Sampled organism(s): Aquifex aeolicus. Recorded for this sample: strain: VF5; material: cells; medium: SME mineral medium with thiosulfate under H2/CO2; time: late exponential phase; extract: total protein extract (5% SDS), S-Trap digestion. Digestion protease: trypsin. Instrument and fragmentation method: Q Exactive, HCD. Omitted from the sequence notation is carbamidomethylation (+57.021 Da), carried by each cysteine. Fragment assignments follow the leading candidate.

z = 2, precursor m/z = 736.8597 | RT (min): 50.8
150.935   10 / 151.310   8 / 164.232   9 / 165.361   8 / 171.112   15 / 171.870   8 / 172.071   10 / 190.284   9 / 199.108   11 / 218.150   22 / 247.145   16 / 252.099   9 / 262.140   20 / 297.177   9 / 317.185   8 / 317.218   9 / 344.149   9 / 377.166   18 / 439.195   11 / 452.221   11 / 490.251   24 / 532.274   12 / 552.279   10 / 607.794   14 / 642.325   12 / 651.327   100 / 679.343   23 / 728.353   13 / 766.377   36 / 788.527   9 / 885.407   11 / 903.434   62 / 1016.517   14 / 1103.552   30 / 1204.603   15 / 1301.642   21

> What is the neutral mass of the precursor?
Neutral mass: 1471.705 Da; formula: (m/z − 1.00728) × 2.

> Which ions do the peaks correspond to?
218.150 y2 +AK; 532.274 y5 +GQE; 679.343 y6 +F; 766.377 y7 +S; 903.434 y8 +H; 452.221 y8²⁺; 1016.517 y9 +L; 1103.552 y10 +S; 552.279 y10²⁺; 1204.603 y11 +T; 1301.642 y12 +P; 651.327 y12²⁺; 172.071 b2 +GN; 642.325 y12-H2O²⁺; 252.099 b3-NH3; 439.195 b5-H2O; 728.353 prec-NH3²⁺; 171.112 int(PT-CO); 199.108 int(PT)

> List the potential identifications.
GNPTSLHSFGQEAK
Confidence: 99%
Alternative assignments: none found

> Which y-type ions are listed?
y2, y5, y6, y7, y8, y9, y10, y11 and y12.

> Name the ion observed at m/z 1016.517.
m/z 1016.517 corresponds to y9, i.e. the last 9 residues (LHSFGQEAK), charge 1+.